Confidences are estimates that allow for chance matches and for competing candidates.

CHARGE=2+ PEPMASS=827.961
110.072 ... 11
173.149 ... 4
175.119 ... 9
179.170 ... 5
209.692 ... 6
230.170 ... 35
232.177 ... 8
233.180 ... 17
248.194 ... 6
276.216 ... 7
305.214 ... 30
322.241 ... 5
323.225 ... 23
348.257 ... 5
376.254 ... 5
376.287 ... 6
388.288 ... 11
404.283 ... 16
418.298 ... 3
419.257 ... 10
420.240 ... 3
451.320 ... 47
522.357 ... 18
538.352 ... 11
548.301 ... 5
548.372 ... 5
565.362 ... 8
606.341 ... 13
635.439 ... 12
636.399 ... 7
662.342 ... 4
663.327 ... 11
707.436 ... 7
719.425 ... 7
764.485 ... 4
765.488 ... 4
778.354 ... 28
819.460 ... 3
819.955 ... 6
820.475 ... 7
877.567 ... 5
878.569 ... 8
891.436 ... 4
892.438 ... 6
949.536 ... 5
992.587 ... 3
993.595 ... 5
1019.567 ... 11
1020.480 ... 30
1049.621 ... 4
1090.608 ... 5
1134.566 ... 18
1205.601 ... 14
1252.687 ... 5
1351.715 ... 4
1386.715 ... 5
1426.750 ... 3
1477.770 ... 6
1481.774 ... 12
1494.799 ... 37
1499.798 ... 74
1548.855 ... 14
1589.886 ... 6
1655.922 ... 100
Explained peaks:
451.320	y1 +K[TMTpro]
522.357	y2 +A
635.439	y3 +L
764.485	y4 +E
877.567	y5 +L
992.587	y6 +D
419.257	b1 +[TMTpro]-N
548.301	b2 +E
663.327	b3 +D
778.354	b4 +D
891.436	b5 +L
1020.480	b6 +E
305.214	whole tag
Likeliest peptide: [TMTpro]-NEDDLELAK[TMTpro]
Assignment confidence: 0.99
Mods: a TMTpro tag on the N-terminus and a TMTpro tag on K9 | Calculated monoisotopic mass: 1653.9071 Da | Bond coverage: 8 of 8 | Order not shown by the fragments: none

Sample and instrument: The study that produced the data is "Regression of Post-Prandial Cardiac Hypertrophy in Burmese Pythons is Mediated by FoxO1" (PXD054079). This one is from Python bivittatus. Experimental condition: material: heart ventricle tissue; mixed: pooled feeding timepoints (TMT multiplex). The enzyme used for digestion was trypsin. The mass spectrometer was Q Exactive HF-X. Fragments with a clear isotope pattern were recalculated as singly charged ions.